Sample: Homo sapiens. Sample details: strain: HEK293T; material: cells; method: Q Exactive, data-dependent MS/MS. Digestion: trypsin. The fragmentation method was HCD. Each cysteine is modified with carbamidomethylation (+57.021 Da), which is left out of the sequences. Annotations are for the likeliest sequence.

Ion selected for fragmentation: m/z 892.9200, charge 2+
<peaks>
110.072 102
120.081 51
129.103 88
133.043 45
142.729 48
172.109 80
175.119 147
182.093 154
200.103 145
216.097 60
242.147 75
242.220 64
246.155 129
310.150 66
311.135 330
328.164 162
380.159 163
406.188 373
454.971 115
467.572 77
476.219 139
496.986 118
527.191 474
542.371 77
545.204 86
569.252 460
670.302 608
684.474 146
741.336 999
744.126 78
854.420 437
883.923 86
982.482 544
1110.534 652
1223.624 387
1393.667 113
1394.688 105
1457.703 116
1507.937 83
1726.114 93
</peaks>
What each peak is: 175.119 -> y1 +R, 246.155 -> y2 +A, 406.188 -> y3 +C, 569.252 -> y4 +Y, 670.302 -> y5 +T, 741.336 -> y6 +A, 854.420 -> y7 +L, 982.482 -> y8 +Q, 1110.534 -> y9 +Q, 1223.624 -> y10 +I, 1457.703 -> y12 +SM(+15.99), 200.103 -> b2 +QA, 328.164 -> b3 +Q, 182.093 -> b2-H2O, 310.150 -> b3-H2O, 311.135 -> b3-NH3, 545.204 -> b5-NH3, 172.109 -> a2, 883.923 -> precursor-H2O^2+, 216.097 -> internal QS, 476.219 -> internal QSM(+15.99)I, 133.043 -> immonium C(cam)
Possible peptides:
#1 QAQSM(+15.99)IQQLATYCAR [90%]
Modifications: oxidation on M5 | Chemical formula: C73H121N23O25S2 | Error: -5.1 ppm | Intensity explained: 75% | Cleavages seen: 12 of 14 | Protein: Probable ATP-dependent RNA helicase DDX56 (DDX56, Q9NY93) | Position in protein: 97-111 | Precursor neutral mass: 1783.825 Da | Stretches of unproven order: Q1-A2, S4-M5